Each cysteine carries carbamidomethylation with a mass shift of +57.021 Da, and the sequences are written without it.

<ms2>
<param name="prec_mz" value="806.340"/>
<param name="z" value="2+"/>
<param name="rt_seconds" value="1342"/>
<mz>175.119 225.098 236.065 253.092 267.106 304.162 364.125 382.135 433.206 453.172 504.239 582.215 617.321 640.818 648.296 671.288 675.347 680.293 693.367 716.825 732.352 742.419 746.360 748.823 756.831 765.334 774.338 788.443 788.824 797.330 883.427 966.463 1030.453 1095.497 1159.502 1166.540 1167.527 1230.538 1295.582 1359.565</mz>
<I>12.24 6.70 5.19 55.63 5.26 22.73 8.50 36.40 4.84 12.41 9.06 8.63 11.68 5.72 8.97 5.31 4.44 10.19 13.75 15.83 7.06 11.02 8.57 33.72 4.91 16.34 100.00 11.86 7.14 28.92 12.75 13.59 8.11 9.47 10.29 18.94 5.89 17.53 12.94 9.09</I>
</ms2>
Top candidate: DHEAEM(ox)HELAEER 0.99
Mods: oxidation on M6
Formula: C64H98N20O27S
Matched intensity: 83%
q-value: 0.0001
Protein match: Uncharacterized protein (AXG93_4751s1330, A0A176VHF4)
Protein's organism: Marchantia polymorpha
Neutral mass: 1610.665 Da
Marked peaks:
  175.12 y1
  304.16 y2
  433.21 y3
  504.24 y4
  617.32 y5
  746.36 y6
  883.43 y7
  1030.45 y8
  1159.50 y9
  1230.54 y10
  680.29 y11^2+
  748.82 y12^2+
  253.09 b2
  382.14 b3
  453.17 b4
  582.22 b5
  966.46 y8-CH4SO
  1095.50 y9-CH4SO
  1166.54 y10-CH4SO
  1295.58 y11-CH4SO
  648.30 y11-CH4SO^2+
  671.29 y11-H2O^2+
  716.83 y12-CH4SO^2+
  364.13 b3-H2O
  225.10 a2
  774.34 precursor-CH4SO^2+
  797.33 precursor-H2O^2+
  267.11 int(HE)

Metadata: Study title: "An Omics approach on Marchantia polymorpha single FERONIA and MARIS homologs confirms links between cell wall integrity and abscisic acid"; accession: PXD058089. The analysed material came from Marchantia polymorpha. Conditions of this sample: run type: fraction series; material: thallus with rhizoids; pooled conditions: Tak-1, Tak-2, Mpfer-1, Mpmri-1; extract: strong cation exchange fractionation; fraction: SCX fraction 7. The proteins had been digested by trypsin. Run on Q Exactive Plus, fragmented with HCD.